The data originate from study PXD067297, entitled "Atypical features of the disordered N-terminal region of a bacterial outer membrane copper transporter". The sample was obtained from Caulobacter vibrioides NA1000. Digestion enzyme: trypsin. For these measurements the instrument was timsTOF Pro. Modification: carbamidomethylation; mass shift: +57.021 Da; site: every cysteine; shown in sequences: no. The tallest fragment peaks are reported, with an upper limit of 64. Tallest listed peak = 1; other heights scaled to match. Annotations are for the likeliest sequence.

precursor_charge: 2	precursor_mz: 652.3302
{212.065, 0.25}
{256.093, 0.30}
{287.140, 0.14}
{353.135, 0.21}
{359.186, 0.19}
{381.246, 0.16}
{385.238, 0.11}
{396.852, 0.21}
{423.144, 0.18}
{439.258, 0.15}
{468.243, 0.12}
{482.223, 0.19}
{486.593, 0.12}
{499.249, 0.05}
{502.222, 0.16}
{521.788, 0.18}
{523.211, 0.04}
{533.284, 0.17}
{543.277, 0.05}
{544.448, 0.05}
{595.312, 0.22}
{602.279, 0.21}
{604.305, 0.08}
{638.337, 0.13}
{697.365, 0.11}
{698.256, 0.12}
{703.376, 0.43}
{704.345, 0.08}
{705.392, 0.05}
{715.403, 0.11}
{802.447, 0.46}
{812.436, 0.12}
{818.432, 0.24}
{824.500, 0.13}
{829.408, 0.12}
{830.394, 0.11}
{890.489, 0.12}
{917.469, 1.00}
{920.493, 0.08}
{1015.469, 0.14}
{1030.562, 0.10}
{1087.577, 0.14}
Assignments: y5+ = 604.305, y6+ = 703.376, y7+ = 802.447, y8+ = 917.469, y9+ = 1030.562, y10+ = 1087.577, b5+ = 502.222, b8+ = 829.408, b9+ = 1015.469, b3-H2O+ = 256.093
Call: DTGIDVVEWAAK
Certainty: 0.99
Modified residues: none
Calculated monoisotopic mass: 1302.6456 Da
Error: +0.2 ppm
Intensity explained: 40%
Protein's organism: Caulobacter vibrioides
Observed mass: 1302.646 Da